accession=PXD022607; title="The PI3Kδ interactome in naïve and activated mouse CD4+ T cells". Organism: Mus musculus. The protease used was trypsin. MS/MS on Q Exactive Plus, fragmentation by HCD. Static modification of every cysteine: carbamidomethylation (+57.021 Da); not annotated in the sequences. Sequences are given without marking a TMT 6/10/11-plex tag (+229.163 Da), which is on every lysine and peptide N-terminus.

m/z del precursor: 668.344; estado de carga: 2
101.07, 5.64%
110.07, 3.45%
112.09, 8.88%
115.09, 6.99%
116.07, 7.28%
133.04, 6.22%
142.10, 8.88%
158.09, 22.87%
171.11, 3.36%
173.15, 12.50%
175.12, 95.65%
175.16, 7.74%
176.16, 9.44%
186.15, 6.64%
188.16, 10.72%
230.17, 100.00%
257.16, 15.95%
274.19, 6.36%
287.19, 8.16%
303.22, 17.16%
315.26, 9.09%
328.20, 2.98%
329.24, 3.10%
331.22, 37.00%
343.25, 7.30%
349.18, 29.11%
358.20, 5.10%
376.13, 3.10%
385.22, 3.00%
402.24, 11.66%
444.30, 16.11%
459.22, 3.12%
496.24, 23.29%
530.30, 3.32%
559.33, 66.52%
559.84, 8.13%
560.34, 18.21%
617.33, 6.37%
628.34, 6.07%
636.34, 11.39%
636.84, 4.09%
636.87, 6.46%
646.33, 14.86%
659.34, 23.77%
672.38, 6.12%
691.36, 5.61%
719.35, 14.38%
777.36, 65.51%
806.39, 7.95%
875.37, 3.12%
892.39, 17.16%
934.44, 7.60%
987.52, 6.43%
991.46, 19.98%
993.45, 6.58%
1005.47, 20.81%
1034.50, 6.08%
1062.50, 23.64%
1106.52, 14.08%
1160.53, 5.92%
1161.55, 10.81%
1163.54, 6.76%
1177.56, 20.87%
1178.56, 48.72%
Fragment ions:
230.17	whole tag
175.12	y1
559.33	b3
777.36	y7
331.22	b1
659.34	parent-18(2+)
1062.50	b8
158.09	y1-17
1005.47	y9
991.46	b7
303.22	a1
892.39	y8
444.30	b2
257.16	y2-17
719.35	b4
402.24	y4
112.09	imm. R-17
806.39	b5
934.44	b6
617.33	y6
274.19	y2
133.04	imm. C(cam)
101.07	imm. Q
691.36	a4
171.11	int AV
530.30	y5
875.37	y8-17
376.13	int CSQ
385.22	y4-17
328.20	y3-17
Peptide: TLDCSQGAVR
ID confidence: 99%
Next best: nothing close
Modifications: only the fixed ones; Monoisotopic mass: 1334.6815 Da; Matched intensity: 64%; Bonds covered: 9 of 9; Protein match: WD repeat domain-containing protein 83 (Wdr83, Q9DAJ4); Taxon: Mus musculus; Observed mass: 1334.673 Da; Order taken from the database: none